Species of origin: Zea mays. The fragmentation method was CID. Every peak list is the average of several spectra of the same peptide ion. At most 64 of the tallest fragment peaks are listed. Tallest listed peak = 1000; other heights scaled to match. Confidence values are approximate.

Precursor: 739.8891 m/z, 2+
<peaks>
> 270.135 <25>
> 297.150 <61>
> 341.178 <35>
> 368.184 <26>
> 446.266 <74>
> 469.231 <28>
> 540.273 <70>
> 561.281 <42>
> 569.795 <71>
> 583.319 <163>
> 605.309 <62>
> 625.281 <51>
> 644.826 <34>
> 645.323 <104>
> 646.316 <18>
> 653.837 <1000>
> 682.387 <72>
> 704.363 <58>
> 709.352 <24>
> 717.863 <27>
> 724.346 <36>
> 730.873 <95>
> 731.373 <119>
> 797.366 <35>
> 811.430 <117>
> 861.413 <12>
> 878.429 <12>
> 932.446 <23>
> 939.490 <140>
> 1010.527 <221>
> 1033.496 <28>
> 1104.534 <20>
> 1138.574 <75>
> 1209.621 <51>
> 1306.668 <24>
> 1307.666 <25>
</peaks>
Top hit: ATPAQAQEVHASLR (confidence 0.99)
Mods: none; Molecular formula: C62H103N21O21; Share of listed intensity explained: 95%; Bonds covered: 11 of 13; Taxon: Zea mays; Order not fixed by the main ion series: S12-R14
Identified fragments: 270.135 = b(3), 297.150 = int(PAQ), 341.178 = b(4), 368.184 = int(PAQA), 446.266 = y(4), 469.231 = b(5), 540.273 = b(6), 561.281 = y(10)-NH3^2+, 569.795 = y(10)^2+, 583.319 = y(5), 605.309 = y(11)^2+, 625.281 = int(PAQAQE), 644.826 = y(12)-H2O^2+, 645.323 = y(12)-NH3^2+, 653.837 = y(12)^2+, 682.387 = y(6), 704.363 = y(13)^2+, 730.873 = p-H2O^2+, 731.373 = p-NH3^2+, 797.366 = b(8), 811.430 = y(7), 878.429 = b(9)-H2O, 939.490 = y(8), 1010.527 = y(9), 1033.496 = b(10), 1104.534 = b(11), 1138.574 = y(10), 1209.621 = y(11), 1306.668 = y(12), 1307.666 = y(12) isotope